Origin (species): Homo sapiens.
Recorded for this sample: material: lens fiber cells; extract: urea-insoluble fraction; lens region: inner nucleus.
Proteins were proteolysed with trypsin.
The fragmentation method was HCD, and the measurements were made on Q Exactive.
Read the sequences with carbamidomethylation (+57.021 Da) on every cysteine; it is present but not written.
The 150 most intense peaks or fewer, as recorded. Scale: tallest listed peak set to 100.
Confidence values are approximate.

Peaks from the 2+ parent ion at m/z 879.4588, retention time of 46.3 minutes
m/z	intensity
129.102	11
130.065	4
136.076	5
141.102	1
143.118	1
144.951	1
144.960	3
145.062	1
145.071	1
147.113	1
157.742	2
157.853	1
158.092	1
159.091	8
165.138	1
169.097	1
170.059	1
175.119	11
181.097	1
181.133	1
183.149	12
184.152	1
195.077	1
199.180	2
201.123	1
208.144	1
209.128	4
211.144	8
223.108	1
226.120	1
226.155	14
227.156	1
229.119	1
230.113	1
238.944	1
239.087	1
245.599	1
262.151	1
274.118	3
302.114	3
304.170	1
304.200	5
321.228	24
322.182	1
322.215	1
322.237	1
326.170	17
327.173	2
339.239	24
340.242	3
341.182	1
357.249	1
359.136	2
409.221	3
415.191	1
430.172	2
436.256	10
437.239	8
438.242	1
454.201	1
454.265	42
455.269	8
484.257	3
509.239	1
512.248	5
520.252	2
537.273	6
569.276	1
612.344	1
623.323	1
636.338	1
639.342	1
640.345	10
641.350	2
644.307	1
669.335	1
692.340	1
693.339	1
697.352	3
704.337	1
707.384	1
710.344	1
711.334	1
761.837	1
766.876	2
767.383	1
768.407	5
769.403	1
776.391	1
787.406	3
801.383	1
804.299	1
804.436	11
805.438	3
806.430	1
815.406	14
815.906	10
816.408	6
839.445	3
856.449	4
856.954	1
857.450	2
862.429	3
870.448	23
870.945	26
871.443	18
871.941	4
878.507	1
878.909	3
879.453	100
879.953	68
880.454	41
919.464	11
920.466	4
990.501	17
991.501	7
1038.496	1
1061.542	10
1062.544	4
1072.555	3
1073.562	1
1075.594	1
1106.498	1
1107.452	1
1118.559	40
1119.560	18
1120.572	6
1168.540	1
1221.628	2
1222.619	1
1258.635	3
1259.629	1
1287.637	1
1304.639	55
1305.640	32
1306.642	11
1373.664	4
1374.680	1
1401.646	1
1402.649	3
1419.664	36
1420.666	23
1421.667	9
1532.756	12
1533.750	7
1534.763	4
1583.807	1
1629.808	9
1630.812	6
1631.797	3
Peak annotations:
internal PA-CO 141.102
y1-NH3 158.092
imm. W 159.091
internal PA 169.097
y1 175.119
internal PI-CO 183.149
internal PI-CO iso1 184.152
internal ID-CO 201.123
b2-H2O 208.144
b2-NH3 209.128
internal PI 211.144
b2 226.155
b2 iso1 227.156
internal ID 229.119
internal DW-CO 274.118
internal DW 302.114
b3-H2O 321.228
y2 322.182
b3-NH3 322.215
internal PID 326.170
internal PID iso1 327.173
b3 339.239
b3 iso1 340.242
internal DWG 359.136
y3 409.221
internal DWGA 430.172
b4-H2O 436.256
b4-NH3 437.239
b4-NH3 iso1 438.242
b4 454.265
b4 iso1 455.269
internal PIDW 512.248
y4-NH3 520.252
y4 537.273
internal PIDWG 569.276
b5-NH3 623.323
y5 636.338
b5 640.345
b5 iso1 641.350
y12-NH3^2+ 644.307
y6 707.384
y13^2+ 710.344
y14^2+ 766.876
y14^2+ iso1 767.383
b7 768.407
y7-NH3 787.406
y7 804.436
y7 iso1 805.438
y15^2+ 815.406
y15^2+ iso1 815.906
y15^2+ iso2 816.408
b8 839.445
p-H2O^2+ 870.448
p-H2O^2+ iso1 870.945
p-H2O^2+ iso2 871.443
p-H2O^2+ iso3 871.941
p^2+ 879.453
p^2+ iso1 879.953
p^2+ iso2 880.454
y8 919.464
y8 iso1 920.466
y9 990.501
y9 iso1 991.501
y10 1061.542
y10 iso1 1062.544
y11 1118.559
y11 iso1 1119.560
y11 iso2 1120.572
b12 1221.628
y12 1304.639
y12 iso1 1305.640
y12 iso2 1306.642
y13-H2O 1401.646
y13-NH3 1402.649
y13 1419.664
y13 iso1 1420.666
y13 iso2 1421.667
y14 1532.756
y14 iso1 1533.750
y14 iso2 1534.763
b15 1583.807
y15 1629.808
y15 iso1 1630.812
Match: KPIDWGAAS(+27.99)PAVQSFR - good, 90%
Modifications: formylation on S9; Molecular formula: C80H120N22O23; Calculated mass: 1756.8897 Da; Precursor mass error: +7.6 ppm; Matched intensity: 89%; Cleavages seen: 15 of 15; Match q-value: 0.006; Protein: Gamma-crystallin S (CRYGS, P22914); Observed mass: 1756.903 Da; Order not fixed by the main ion series: none